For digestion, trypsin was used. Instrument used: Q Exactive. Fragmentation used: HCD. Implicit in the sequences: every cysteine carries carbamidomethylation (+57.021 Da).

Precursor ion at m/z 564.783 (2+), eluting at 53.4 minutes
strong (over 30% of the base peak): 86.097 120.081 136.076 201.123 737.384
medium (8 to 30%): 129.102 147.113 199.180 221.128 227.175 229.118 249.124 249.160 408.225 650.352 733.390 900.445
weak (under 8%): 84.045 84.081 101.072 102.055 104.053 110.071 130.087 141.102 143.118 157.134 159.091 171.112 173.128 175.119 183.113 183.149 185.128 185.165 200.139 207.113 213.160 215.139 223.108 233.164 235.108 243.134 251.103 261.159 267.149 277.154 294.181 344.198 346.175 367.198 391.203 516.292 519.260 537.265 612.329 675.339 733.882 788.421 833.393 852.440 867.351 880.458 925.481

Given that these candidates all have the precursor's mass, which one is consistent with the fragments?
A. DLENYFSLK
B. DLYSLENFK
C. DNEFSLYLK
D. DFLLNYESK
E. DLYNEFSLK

Selected: B, DLYSLENFK. Matched b and y ion counts: 3 for A, 8 for B, 1 for C, 1 for D and 4 for E.

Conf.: 0.99
What each peak is:
147.113  y1
294.181  y2
408.225  y3
537.265  y4
650.352  y5
737.384  y6
900.445  y7
229.118  b2
129.102  y1-H2O
130.087  y1-NH3
277.154  y2-NH3
519.260  y4-H2O
201.123  a2
215.139  int(LE-CO)
223.108  int(YS-CO)
243.134  int(LE)
251.103  int(YS)
84.045  Imm-E-H2O
84.081  Imm-K-NH3
86.097  Imm-L/I
102.055  Imm-E
120.081  Imm-F
136.076  Imm-Y